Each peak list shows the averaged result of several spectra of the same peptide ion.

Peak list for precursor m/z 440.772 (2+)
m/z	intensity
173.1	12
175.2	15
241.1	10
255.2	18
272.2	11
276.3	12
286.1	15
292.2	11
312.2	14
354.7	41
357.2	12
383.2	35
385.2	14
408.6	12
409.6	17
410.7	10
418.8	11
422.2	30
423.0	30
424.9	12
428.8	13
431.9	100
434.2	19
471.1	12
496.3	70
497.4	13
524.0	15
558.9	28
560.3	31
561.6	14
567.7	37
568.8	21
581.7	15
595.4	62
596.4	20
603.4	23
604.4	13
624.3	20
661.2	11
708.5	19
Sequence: TAIVIAHR (near certain)
Modified residues: none | Elemental formula: C39H69N13O10 | Bond coverage: 6 of 7 | Source protein: Heavy metal tolerance protein (hmt1, Q02592) | Species: Schizosaccharomyces pombe
What each peak is:
- y1, 175.2
- y2, 312.2
- y3, 383.2
- y4, 496.3
- y5, 595.4
- y6, 708.5
- y6²⁺, 354.7
- b2, 173.1
- b3, 286.1
- b4, 385.2
- precursor-H2O²⁺, 431.9
- y4 M+1, 497.4
- y5 M+1, 596.4

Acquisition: Sample organism: Schizosaccharomyces pombe. Peptide fragmentation: CID. The fragment scans are low resolution (about ±0.5 m/z).